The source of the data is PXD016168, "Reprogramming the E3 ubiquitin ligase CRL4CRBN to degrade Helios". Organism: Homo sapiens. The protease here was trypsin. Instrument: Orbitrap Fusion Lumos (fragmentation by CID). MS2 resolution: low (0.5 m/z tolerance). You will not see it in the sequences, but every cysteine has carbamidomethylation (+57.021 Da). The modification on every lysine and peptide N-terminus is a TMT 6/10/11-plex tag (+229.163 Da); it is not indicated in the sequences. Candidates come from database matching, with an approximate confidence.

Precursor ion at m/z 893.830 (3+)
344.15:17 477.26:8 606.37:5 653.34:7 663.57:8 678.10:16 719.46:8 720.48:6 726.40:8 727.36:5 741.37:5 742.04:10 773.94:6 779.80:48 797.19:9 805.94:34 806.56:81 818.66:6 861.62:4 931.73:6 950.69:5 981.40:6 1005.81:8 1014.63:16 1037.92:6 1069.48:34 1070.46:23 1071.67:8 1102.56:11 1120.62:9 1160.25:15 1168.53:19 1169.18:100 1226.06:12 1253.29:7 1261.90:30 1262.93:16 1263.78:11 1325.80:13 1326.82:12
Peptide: NPPNQSSN[Deamidated]ERPPSLLVIETK
Confidence: high, 95%
From protein: U2 snRNP-associated SURP motif-containing protein (U2SURP, O15042) | Residues: 169-188 | Measured neutral mass: 2678.468 Da
Marked peaks: 779.80 [y19³⁺], 1069.48 [b8], 805.94 [y12²⁺], 1070.46 [b8 M+1], 1168.53 [y19²⁺], 344.15 [b1], 678.10 [b10²⁺], 1014.63 [y16²⁺], 1325.80 [y10], 1326.82 [y10 M+1], 1102.56 [b18²⁺], 797.19 [y12-H2O²⁺], 663.57 [y10²⁺], 477.26 [y2], 726.40 [b11²⁺], 719.46 [y4], 981.40 [b16²⁺], 1037.92 [b17²⁺], 606.37 [y3], 950.69 [y15²⁺]